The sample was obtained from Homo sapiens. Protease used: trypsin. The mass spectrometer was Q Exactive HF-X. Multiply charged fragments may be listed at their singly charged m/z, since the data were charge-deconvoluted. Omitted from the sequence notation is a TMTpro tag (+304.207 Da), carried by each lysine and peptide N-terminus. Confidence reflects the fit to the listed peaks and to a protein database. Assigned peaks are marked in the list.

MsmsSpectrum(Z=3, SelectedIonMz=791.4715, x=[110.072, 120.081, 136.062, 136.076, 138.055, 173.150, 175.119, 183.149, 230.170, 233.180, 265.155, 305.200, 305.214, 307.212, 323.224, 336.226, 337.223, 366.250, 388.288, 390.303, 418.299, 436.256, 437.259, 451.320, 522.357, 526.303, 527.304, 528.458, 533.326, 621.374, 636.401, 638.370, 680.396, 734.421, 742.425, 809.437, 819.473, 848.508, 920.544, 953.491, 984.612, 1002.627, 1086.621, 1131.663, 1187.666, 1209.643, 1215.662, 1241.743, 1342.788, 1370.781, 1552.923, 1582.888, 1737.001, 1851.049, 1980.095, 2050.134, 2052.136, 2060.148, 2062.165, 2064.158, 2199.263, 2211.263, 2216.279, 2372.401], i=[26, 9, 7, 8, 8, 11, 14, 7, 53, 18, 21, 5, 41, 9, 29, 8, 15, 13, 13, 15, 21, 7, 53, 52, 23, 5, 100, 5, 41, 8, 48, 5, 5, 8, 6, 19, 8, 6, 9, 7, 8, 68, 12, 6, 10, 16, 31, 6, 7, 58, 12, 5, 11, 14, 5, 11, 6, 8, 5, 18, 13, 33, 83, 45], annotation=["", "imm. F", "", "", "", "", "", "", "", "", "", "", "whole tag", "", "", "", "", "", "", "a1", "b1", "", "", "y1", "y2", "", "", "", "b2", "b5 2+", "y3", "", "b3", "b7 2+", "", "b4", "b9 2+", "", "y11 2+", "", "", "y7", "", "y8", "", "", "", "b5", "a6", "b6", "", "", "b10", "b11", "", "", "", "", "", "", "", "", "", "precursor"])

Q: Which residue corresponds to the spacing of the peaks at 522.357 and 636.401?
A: A residue mass of 114.043, that of asparagine (N), matches the observed gap of 114.044.

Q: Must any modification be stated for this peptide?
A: Negative.

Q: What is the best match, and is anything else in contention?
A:
1. IDFEKEPLGVNAK [99%]

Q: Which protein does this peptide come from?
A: Cytoplasmic aconitate hydratase (ACO1, P21399), residues 568 to 580.